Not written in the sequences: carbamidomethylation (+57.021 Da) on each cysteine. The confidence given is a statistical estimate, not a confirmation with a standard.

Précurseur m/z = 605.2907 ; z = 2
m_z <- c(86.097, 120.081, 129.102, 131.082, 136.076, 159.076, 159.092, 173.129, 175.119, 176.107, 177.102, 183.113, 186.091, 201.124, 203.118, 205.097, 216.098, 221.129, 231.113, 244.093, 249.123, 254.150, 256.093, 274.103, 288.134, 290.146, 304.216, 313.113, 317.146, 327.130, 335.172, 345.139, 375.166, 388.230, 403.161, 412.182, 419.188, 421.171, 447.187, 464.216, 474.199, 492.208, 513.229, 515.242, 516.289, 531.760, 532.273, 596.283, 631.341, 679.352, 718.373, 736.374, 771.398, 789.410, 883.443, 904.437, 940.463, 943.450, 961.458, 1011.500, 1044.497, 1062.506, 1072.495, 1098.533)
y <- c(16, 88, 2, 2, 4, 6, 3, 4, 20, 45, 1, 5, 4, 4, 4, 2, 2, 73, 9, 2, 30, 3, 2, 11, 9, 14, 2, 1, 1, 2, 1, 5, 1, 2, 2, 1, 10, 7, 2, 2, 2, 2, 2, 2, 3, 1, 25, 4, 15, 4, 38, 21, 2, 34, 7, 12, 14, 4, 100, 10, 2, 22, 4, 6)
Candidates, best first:
1. FTGDASVLEDR: 99%
Precursor error: -0.4 ppm
Cleavages seen: 10 of 10
Taxon: Synechocystis sp.
Measured neutral mass: 1208.567 Da
Fragment ions:
m/z 86.10: immonium L/I
m/z 120.08: immonium F
m/z 131.08: int TG-CO
m/z 159.08: int TG
m/z 175.12: y1
m/z 221.13: a2
m/z 231.11: b2-H2O
m/z 244.09: int GDA
m/z 249.12: b2
m/z 256.09: int TGD-H2O
m/z 274.10: int TGD
m/z 288.13: b3-H2O
m/z 290.15: y2
m/z 345.14: int TGDA
m/z 403.16: b4-H2O
m/z 419.19: y3
m/z 421.17: b4
m/z 464.22: a5
m/z 474.20: b5-H2O
m/z 492.21: b5
m/z 515.24: y4-NH3
m/z 531.76: y10++
m/z 532.27: y4
m/z 596.28: p-H2O++
m/z 631.34: y5
m/z 718.37: y6
m/z 771.40: y7-H2O
m/z 789.41: y7
m/z 904.44: y8
m/z 943.45: y9-H2O
m/z 961.46: y9
m/z 1044.50: y10-H2O
m/z 1062.51: y10

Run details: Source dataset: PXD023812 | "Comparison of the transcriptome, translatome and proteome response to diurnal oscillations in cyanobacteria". Organism of origin: Synechocystis sp. PCC 6803 substr. GT-I. The protein sample was treated with trypsin for digestion. For these measurements the instrument was Q Exactive HF and fragmentation was done by HCD.